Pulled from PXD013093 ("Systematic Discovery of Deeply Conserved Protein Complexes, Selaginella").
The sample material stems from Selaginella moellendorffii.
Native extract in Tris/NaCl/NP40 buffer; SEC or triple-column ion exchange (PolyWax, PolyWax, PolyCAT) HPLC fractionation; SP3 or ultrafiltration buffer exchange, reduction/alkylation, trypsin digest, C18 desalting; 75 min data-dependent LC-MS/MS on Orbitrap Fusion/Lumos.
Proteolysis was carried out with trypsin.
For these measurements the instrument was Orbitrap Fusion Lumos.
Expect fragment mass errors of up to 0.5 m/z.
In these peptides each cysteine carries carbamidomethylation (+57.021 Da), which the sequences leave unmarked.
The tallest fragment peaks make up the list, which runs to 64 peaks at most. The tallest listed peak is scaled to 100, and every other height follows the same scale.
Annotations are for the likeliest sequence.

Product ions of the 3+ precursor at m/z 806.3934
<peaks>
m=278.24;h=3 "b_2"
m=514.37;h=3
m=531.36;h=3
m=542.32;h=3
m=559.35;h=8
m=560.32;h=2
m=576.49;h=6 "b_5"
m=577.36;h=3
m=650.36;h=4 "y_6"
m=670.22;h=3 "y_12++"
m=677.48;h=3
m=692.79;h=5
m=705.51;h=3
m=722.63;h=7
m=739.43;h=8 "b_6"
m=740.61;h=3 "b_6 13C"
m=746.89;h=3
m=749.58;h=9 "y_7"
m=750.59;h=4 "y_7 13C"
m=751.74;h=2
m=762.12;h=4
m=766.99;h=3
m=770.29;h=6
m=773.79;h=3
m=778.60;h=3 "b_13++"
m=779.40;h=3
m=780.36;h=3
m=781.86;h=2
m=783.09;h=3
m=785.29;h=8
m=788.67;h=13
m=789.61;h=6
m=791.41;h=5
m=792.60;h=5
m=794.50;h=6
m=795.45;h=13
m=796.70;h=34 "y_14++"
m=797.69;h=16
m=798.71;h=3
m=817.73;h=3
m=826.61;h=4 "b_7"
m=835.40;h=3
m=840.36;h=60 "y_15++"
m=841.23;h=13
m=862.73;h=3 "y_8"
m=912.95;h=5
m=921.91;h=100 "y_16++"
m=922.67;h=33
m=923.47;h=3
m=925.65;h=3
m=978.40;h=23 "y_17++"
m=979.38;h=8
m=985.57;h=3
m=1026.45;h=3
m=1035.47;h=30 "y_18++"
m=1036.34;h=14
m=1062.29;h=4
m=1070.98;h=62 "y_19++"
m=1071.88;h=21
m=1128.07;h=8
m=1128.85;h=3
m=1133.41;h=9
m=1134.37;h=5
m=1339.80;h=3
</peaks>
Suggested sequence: YNANLYSPRPESYIVDTDTAK, 99%
PTMs: none | Formula: C107H161N27O37 | Monoisotopic mass: 2416.1547 Da | Share of listed intensity explained: 55% | Backbone bonds with an ion: 10 of 20 | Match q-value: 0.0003